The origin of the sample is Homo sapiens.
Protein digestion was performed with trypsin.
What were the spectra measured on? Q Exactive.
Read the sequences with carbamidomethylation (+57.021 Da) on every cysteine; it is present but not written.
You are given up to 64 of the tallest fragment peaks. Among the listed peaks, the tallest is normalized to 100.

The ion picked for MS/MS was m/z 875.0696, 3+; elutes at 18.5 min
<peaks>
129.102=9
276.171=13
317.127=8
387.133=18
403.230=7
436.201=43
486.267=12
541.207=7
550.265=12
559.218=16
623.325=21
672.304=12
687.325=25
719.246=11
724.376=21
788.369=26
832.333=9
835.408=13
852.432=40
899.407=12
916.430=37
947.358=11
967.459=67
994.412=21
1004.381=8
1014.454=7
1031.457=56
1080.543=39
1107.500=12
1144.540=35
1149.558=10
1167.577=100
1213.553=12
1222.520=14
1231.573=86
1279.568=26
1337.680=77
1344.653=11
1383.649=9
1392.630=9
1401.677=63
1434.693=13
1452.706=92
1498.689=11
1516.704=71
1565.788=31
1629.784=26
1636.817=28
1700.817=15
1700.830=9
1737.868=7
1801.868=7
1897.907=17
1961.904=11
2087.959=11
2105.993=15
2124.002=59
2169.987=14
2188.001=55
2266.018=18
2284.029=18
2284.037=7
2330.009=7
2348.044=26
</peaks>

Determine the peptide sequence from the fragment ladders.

For precursor m/z 875.0696 and charge 3+: neutral mass 2622.187 Da.

y series read C-terminus first; origin at water plus a proton (19.018):
y 403.230: +384.212 = a gap, left open
y 550.265: +147.035 = M(+15.99)
y 687.325: +137.060 = H
y 788.369: +101.044 = T
y 916.430: +128.061 = Q
y 1031.457: +115.027 = D
y 1144.540: +113.083 = L/I
y 1231.573: +87.033 = S
y 1344.653: +113.080 = L/I
y 1401.677: +57.024 = G
y 1516.704: +115.027 = D
y 1629.784: +113.080 = L/I
y 1700.830: +71.046 = A
y 1801.868: +101.038 = T
y 1961.904: +160.036 = C(+57.02)
y 2188.001: +226.097 = a gap that may be E + P (this step gives no order)
y 2348.044: +160.043 = C(+57.02)
What is left from the last y ion to MH+: 275.15 = a gap that may be F + K, or K + M(+15.99) (this step gives no order)

Beginning at a proton (1.007), read the b ions from the N-terminus:
b2 276.171: +275.164 = a gap that may be F + K (this step gives no order)
b3 436.201: +160.030 = C(+57.02)
b 994.412: +558.211 = a gap, left open
b 1107.500: +113.088 = L/I
b 1222.520: +115.020 = D
b 1392.630: +170.110 = a gap that may be A + V, or G + L/I (this step gives no order)

Combined: <gap 275.164>C<gap 226.097>CTALDGLSLDQTHM(ox)<gap 384.212>. These steps give only the mass of each gap. I and L are not distinguished.

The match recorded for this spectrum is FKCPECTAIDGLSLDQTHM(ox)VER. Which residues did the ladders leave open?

275.164: FK, 275.163 by calculation
226.097: PE, 226.095 by calculation
384.212: VER, 384.212 by calculation
Total: 2622.188 Da calculated, 2622.187 Da from the precursor.

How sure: 0.99
Fragment ions: y10-CH4SO at 1167.577 | y13-CH4SO at 1452.706 | y10 at 1231.573 | y12-CH4SO at 1337.680 | y13 at 1516.704 | y8-CH4SO at 967.459 | y12 at 1401.677 | y19-CH4SO at 2124.002 | y8 at 1031.457 | y19 at 2188.001 | b3 at 436.201 | y7-CH4SO at 852.432 | y9-CH4SO at 1080.543 | y7 at 916.430 | y9 at 1144.540 | y14-CH4SO at 1565.788 | y20 at 2348.044 | y6 at 788.369 | y14 at 1629.784 | y5 at 687.325 | y6-CH4SO at 724.376 | y5-CH4SO at 623.325 | b8 at 994.412 | internal-CPE at 387.133 | y17-CH4SO at 1897.907 | internal-PECTA at 559.218 | y19-H2O at 2169.987 | b10 at 1222.520 | b2 at 276.171 | y7-NH3 at 899.407 | internal-PECTAI at 672.304 | y4 at 550.265 | b9 at 1107.500 | y4-CH4SO at 486.267 | y10-H2O at 1213.553 | y13-H2O at 1498.689 | y17 at 1961.904 | y11 at 1344.653 | y15 at 1700.830 | b12 at 1392.630 | y20-H2O at 2330.009 | y16-CH4SO at 1737.868 | y3 at 403.230 | y20-CH4SO at 2284.037 | y16 at 1801.868